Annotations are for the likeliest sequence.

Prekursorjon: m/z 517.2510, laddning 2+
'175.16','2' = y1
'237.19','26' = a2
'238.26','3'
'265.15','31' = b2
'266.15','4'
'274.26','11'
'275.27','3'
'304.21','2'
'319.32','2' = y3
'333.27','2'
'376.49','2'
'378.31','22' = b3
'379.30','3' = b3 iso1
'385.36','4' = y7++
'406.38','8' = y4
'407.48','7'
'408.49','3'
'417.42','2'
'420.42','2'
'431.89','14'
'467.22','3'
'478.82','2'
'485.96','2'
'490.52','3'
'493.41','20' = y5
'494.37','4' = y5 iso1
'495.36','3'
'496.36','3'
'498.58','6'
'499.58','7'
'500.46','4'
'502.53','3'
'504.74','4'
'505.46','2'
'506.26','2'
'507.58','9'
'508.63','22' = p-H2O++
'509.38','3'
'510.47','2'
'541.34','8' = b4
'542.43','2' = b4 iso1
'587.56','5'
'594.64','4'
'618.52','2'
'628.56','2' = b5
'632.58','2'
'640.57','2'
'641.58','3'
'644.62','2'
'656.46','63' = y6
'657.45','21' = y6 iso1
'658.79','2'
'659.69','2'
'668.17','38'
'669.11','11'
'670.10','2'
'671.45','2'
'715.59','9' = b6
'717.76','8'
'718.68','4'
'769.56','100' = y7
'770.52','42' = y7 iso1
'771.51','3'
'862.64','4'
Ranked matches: {"TYIYSSGSR": 0.99}
Modifications: none
Theoretical neutral mass: 1032.4876 Da
Cleavages seen: 6 of 8
Precursor neutral mass: 1032.487 Da
Residues the ladder does not order: T1-Y2, G7-S8

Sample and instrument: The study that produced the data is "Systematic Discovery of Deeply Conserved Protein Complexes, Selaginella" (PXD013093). Species sampled: Selaginella moellendorffii. Experimental condition: run type: fraction series; material: green tissue; extract: native protein extract, size exclusion chromatography; fraction: SEC fraction 26. Proteins were proteolysed with trypsin. Instrument used: Orbitrap Fusion Lumos. MS2 resolution: low (0.5 m/z tolerance).